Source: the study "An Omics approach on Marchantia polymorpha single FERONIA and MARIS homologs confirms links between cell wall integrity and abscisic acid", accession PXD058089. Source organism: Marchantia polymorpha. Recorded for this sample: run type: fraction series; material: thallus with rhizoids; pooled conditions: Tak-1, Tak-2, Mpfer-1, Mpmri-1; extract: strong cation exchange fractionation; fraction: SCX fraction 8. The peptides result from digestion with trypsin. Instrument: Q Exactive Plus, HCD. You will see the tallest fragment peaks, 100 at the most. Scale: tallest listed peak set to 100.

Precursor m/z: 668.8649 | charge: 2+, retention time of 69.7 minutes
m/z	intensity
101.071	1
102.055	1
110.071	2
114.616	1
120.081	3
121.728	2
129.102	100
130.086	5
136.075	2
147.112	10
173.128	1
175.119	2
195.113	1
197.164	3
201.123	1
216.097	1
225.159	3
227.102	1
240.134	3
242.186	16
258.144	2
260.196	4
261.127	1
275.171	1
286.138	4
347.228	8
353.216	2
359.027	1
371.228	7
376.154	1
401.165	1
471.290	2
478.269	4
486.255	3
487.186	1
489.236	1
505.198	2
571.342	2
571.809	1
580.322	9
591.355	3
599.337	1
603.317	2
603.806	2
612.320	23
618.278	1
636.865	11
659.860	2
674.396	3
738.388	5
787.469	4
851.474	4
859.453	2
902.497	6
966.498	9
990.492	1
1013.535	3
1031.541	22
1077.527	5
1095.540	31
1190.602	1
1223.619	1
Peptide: LKEDIM(+15.99)LMSLK (99%)
Mods: oxidation on M6
Theoretical neutral mass: 1335.7142 Da
Observed mass: 1335.715 Da
What each peak is:
- 147.112: y1
- 260.196: y2
- 347.228: y3
- 478.269: y4
- 591.355: y5
- 738.388: y6
- 851.474: y7
- 966.498: y8
- 1095.540: y9
- 612.320: y10 2+
- 242.186: b2
- 371.228: b3
- 486.255: b4
- 599.337: b5
- 859.453: b7
- 990.492: b8
- 1077.527: b9
- 1190.602: b10
- 129.102: y1-H2O
- 130.086: y1-NH3
- 787.469: y7-CH4SO
- 902.497: y8-CH4SO
- 1031.541: y9-CH4SO
- 580.322: y10-CH4SO 2+
- 603.317: y10-H2O 2+
- 603.806: y10-NH3 2+
- 225.159: b2-NH3
- 353.216: b3-H2O
- 1013.535: b9-CH4SO
- 571.342: a5
- 636.865: p-CH4SO 2+
- 659.860: p-H2O 2+
- 173.128: internal SL-CO
- 201.123: internal SL
- 240.134: internal KE-H2O
- 258.144: internal KE
- 261.127: internal IM(+15.99)
- 376.154: internal DIM(+15.99)
- 489.236: internal DIM(+15.99)L
- 505.198: internal EDIM(+15.99)
- 102.055: immonium E